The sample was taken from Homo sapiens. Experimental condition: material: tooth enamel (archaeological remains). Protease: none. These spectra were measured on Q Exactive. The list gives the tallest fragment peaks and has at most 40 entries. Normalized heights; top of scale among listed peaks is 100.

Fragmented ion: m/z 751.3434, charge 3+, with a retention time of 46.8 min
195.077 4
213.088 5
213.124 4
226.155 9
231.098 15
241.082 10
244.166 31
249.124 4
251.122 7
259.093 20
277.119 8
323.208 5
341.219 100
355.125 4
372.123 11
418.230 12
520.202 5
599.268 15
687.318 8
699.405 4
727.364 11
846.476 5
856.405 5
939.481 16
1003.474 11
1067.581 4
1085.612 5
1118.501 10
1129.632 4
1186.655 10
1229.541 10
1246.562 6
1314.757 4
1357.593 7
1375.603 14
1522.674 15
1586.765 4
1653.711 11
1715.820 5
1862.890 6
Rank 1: EEMFEQDFEKPKEEDPPK
Assignment confidence: 90%
Not ruled out: none close
PTMs: none | Calculated monoisotopic mass: 2250.9991 Da | Share of listed intensity explained: 61% | Cleavages seen: 8 of 17 | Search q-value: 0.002 | Protein match: Enamelin (ENAM, Q9NRM1) | Residues: 217-234 | Precursor neutral mass: 2251.008 Da | Residues the ladder does not order: Q6-E9, P11-D15, P17-K18
Peak labels: {"y2": 244.166, "y3": 341.219, "y8": 939.481, "y9": 1067.581, "y13": 1586.765, "y14": 1715.820, "y15": 1862.890, "b2": 259.093, "y2-H2O": 226.155, "y3-H2O": 323.208, "b2-H2O": 241.082, "b3-H2O": 372.123, "a2": 231.098, "int(DP)": 213.088, "int(FE-CO)": 249.124, "int(FE)": 277.119, "int(FEQD)": 520.202, "int(PKEED)": 599.268}